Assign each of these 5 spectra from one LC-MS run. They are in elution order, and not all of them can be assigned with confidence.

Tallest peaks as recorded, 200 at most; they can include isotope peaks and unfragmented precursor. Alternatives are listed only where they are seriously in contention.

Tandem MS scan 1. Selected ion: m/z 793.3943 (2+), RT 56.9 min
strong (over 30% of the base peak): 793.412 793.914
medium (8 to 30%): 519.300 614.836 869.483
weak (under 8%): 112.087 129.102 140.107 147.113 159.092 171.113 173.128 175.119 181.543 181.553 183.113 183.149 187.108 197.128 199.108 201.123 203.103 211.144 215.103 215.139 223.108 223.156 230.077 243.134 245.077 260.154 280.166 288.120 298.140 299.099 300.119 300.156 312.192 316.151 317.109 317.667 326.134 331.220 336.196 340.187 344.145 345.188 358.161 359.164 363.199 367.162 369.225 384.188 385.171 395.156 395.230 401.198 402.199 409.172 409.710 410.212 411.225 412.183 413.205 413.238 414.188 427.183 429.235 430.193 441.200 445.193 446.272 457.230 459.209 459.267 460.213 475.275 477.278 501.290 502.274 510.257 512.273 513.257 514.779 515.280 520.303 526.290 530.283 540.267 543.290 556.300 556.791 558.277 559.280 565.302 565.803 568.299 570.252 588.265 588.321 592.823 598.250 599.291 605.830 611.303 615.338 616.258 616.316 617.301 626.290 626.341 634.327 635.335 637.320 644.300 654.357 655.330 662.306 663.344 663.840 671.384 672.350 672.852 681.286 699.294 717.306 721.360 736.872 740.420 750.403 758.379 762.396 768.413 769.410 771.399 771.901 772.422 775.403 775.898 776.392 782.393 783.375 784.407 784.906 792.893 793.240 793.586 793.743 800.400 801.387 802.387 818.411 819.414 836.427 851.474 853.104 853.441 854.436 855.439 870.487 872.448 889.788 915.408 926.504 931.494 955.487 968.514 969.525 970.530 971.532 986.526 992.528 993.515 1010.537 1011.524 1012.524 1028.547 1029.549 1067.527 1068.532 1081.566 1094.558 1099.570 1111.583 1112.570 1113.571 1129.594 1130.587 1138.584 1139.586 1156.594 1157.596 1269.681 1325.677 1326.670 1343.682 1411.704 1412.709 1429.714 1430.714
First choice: GGDSIGETPTPGASK[Propionyl]R
Chance of being right: 90%
Intensity explained: 15%
Bonds covered: 9 of 15
Neutral mass: 1584.774 Da
Ions assigned:
mz,ion
175.119,y1
446.272,y3
671.384,y6
869.483,y8
970.530,y9
1099.570,y10
1156.594,y11
1269.681,y12
230.077,b3
317.109,b4
430.193,b5
616.258,b7
717.306,b8
915.408,b10
654.357,y6-NH3
851.474,y8-H2O
1081.566,y10-H2O
1138.584,y11-H2O
626.341,y12-H2O++
299.099,b4-H2O
412.183,b5-H2O
598.250,b7-H2O
699.294,b8-H2O
402.199,a5
588.265,a7
288.120,int. GET
298.140,int. DSI-H2O
300.156,int. IGE
316.151,int. DSI
385.171,int. GETP
112.087,Imm-R-NH3
870.487,y8 iso1
971.532,y9 iso1
1139.586,y11-H2O iso1
1157.596,y11 iso1

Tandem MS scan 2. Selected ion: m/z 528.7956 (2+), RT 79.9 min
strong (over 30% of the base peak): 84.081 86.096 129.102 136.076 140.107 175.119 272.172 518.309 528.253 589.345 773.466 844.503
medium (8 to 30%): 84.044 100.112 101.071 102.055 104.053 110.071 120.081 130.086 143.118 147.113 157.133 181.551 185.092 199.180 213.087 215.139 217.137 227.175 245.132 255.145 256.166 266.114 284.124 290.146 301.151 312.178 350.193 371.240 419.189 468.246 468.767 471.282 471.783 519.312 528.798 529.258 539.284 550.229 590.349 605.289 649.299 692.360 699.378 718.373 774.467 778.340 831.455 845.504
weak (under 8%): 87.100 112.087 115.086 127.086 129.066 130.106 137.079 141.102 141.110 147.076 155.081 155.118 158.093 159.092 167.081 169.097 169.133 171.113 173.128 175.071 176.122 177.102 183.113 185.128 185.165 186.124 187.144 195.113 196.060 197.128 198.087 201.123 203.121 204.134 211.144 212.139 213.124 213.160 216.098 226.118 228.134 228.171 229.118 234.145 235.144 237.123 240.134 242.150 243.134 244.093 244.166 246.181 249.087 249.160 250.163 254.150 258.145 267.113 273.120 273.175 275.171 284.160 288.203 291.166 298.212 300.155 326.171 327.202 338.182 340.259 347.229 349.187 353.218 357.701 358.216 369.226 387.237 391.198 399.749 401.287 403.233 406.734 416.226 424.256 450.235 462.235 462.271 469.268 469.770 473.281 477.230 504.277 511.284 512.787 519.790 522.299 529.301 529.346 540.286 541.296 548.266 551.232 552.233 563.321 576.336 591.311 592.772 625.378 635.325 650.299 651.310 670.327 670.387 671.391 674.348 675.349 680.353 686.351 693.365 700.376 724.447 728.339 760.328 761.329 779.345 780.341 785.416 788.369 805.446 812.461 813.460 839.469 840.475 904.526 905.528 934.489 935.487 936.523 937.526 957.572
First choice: DPAK[Propionyl]AFVPR
Chance of being right: 90%
Intensity explained: 33%
Bonds covered: 8 of 8
Neutral mass: 1055.577 Da
Ions assigned:
mz,ion
175.119,y1
272.172,y2
371.240,y3
518.309,y4
589.345,y5
773.466,y6
387.237,y6++
844.503,y7
471.282,y8++
213.087,b2
284.124,b3
468.246,b4
539.284,b5
686.351,b6
785.416,b7
158.093,y1-NH3
255.145,y2-NH3
266.114,b3-H2O
450.235,b4-H2O
185.092,a2
511.284,a5
519.790,p-H2O++
528.798,p++
327.202,int. AK[Propionyl]A
353.218,int. PAK[Propionyl]
403.233,int. K[Propionyl]AF
424.256,int. PAK[Propionyl]A
112.087,Imm-R-NH3
120.081,Imm-F
176.122,y1 iso1
273.175,y2 iso1
471.783,y8++ iso1
519.312,y4 iso1
529.301,p++ iso1
540.286,b5 iso1
590.349,y5 iso1
774.467,y6 iso1
845.504,y7 iso1

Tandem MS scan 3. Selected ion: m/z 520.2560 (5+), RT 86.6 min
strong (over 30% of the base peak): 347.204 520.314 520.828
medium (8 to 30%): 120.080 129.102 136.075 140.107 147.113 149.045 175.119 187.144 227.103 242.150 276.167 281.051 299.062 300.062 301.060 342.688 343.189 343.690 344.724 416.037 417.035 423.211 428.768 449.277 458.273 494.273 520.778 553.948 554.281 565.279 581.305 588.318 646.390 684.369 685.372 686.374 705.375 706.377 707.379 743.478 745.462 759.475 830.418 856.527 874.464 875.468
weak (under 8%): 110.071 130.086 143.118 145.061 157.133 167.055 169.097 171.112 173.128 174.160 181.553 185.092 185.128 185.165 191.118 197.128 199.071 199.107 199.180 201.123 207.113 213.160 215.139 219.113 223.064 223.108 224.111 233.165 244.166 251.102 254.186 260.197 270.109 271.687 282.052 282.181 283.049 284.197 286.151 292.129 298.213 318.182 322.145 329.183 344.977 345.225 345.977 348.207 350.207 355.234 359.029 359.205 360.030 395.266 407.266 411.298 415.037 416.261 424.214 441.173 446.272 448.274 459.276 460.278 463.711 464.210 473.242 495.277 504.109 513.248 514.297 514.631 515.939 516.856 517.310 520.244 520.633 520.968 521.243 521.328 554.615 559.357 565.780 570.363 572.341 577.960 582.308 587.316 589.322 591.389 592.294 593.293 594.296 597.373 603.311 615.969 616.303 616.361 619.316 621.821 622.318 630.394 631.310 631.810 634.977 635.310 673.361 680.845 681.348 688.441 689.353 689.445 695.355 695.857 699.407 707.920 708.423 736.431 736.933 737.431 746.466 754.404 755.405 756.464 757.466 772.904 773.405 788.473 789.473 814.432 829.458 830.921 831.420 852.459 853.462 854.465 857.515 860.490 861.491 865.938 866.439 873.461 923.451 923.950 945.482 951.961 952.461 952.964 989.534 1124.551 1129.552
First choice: ERHPGSFDVVHVK[Carbamidomethyl]DANGNSFATR
Chance of being right: 65%
Other possibilities: ERHPGSFDVVHVKD[Carbamidomethyl]ANGNSFATR (5%)
Neutral mass: 2596.244 Da
Ions assigned (first sequence):
mz,ion
175.119,y1
276.167,y2
347.204,y3
494.273,y4
581.305,y5
695.355,y6
286.151,b2
423.211,b3
463.711,b8++
513.248,b9++
1124.551,b10
631.310,b11++
680.845,b12++
773.405,b13++
515.939,b13+++
554.281,b14+++
577.960,b15+++
923.451,b16++
615.969,b16+++
951.961,b17++
634.977,b17+++
516.856,p-NH3^5
292.129,int. GSF
110.071,Imm-H
120.080,Imm-F
348.207,y3 iso1
424.214,b3 iso1
464.210,b8++ iso1
495.277,y4 iso1
554.615,b14+++ iso1
582.308,y5 iso1
616.303,b16+++ iso1
631.810,b11++ iso1
635.310,b17+++ iso1
681.348,b12++ iso1
923.950,b16++ iso1
952.461,b17++ iso1
952.964,b17++ iso2

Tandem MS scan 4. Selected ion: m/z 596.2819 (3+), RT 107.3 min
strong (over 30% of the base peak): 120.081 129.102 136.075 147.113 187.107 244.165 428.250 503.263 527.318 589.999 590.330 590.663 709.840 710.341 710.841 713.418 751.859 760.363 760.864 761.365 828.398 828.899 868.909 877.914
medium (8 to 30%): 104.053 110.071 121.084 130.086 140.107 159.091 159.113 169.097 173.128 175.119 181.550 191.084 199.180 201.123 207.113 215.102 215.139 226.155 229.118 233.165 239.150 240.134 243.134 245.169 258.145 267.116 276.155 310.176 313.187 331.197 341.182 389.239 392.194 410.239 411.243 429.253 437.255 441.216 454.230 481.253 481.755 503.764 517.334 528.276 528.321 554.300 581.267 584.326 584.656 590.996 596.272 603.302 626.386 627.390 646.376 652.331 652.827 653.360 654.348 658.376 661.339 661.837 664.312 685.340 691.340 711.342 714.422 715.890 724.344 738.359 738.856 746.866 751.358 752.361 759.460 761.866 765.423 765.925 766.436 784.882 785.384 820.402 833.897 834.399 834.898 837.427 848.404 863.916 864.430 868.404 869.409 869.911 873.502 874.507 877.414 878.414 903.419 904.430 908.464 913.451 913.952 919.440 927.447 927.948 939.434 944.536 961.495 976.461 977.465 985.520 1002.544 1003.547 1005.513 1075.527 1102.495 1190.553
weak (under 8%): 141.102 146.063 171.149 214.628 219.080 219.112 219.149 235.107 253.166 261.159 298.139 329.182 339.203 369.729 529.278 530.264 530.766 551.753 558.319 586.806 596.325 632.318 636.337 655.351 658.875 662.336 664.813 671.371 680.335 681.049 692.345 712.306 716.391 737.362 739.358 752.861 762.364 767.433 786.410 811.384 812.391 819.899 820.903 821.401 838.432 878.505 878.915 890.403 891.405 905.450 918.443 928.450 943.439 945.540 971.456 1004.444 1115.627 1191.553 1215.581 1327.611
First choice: MSGK[Propionyl]HDVGAYMLMYK
Chance of being right: 90%
Intensity explained: 17%
Bonds covered: 13 of 14
Neutral mass: 1785.824 Da
Ions assigned:
mz,ion
147.113,y1
310.176,y2
441.216,y3
554.300,y4
685.340,y5
848.404,y6
919.440,y7
976.461,y8
1075.527,y9
1190.553,y10
1327.611,y11
664.312,y11++
784.882,y13++
828.398,y14++
219.080,b2
712.306,b6
868.404,b8
939.434,b9
1102.495,b10
551.753,b10++
129.102,y1-H2O
130.086,y1-NH3
191.084,a2
104.053,Imm-M
110.071,Imm-H
136.075,Imm-Y
664.813,y11++ iso1
785.384,y13++ iso1
828.899,y14++ iso1
977.465,y8 iso1
1191.553,y10 iso1

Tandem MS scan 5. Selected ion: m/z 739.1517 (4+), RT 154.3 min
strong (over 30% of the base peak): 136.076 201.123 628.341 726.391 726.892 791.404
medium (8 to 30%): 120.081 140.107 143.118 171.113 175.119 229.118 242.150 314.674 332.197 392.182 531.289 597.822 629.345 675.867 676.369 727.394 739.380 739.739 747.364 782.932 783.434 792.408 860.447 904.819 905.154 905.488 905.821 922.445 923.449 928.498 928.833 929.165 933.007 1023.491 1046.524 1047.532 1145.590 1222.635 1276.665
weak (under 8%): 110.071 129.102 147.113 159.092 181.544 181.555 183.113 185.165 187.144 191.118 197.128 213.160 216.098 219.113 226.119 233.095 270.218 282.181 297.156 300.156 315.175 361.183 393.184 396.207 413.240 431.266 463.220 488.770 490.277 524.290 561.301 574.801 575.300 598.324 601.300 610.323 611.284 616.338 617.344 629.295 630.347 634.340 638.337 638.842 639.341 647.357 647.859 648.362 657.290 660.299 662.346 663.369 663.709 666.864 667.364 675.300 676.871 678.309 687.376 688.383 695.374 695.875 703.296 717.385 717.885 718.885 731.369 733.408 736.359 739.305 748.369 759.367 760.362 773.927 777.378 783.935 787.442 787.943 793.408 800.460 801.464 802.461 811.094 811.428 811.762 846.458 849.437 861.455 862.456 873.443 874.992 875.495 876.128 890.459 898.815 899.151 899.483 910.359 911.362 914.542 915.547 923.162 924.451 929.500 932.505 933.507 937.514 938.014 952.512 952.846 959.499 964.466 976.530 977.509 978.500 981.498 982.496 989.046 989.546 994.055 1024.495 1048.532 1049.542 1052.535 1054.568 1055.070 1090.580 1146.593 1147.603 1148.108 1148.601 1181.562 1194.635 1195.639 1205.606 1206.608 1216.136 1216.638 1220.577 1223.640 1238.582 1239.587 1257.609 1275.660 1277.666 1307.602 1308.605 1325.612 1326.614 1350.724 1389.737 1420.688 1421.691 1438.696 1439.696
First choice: VAAPK[Propionyl]HWMLDK[Propionyl]LTGVFAPRPSTGPHK
Chance of being right: 90%
Intensity explained: 38%
Bonds covered: 17 of 25
Neutral mass: 2952.578 Da
Ions assigned:
mz,ion
147.113,y1
191.118,y3++
976.530,y9
488.770,y9++
524.290,y10++
1194.635,y11
597.822,y11++
647.357,y12++
1350.724,y13
675.867,y13++
726.391,y14++
782.932,y15++
874.992,y16++
932.505,y17++
989.046,y18++
1054.568,y19++
1147.603,y20++
1216.136,y21++
811.094,y21+++
904.819,y23+++
928.498,y24+++
171.113,b2
242.150,b3
846.458,b7
977.509,b8
1090.580,b9
1205.606,b10
1389.737,b11
695.374,b11++
129.102,y1-H2O
638.842,y12-NH3++
666.864,y13-H2O++
717.385,y14-H2O++
773.927,y15-H2O++
959.499,b8-H2O
143.118,a2
413.240,int. LDK[Propionyl]
490.277,int. APK[Propionyl]H
736.359,int. PK[Propionyl]HWM
849.437,int. PK[Propionyl]HWML
110.071,Imm-H
120.081,Imm-F
159.092,Imm-W
598.324,y11++ iso1
639.341,y12-NH3++ iso1
647.859,y12++ iso1
648.362,y12++ iso2
667.364,y13-H2O++ iso1
676.369,y13++ iso1
676.871,y13++ iso2
695.875,b11++ iso1
717.885,y14-H2O++ iso1
726.892,y14++ iso1
727.394,y14++ iso2
783.434,y15++ iso1
783.935,y15++ iso2
811.428,y21+++ iso1
811.762,y21+++ iso2
875.495,y16++ iso1
905.154,y23+++ iso1
905.488,y23+++ iso2
905.821,y23+++ iso3
928.833,y24+++ iso1
929.165,y24+++ iso2
929.500,y24+++ iso3
933.007,y17++ iso1
933.507,y17++ iso2
989.546,y18++ iso1
1055.070,y19++ iso1
1148.108,y20++ iso1
1148.601,y20++ iso2
1195.639,y11 iso1
1206.608,b10 iso1
1216.638,y21++ iso1

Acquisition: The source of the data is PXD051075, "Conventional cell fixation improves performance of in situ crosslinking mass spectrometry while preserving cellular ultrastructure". The study's record names Escherichia coli and Homo sapiens. The protease here was trypsin. MS/MS on Orbitrap Eclipse, fragmentation by HCD.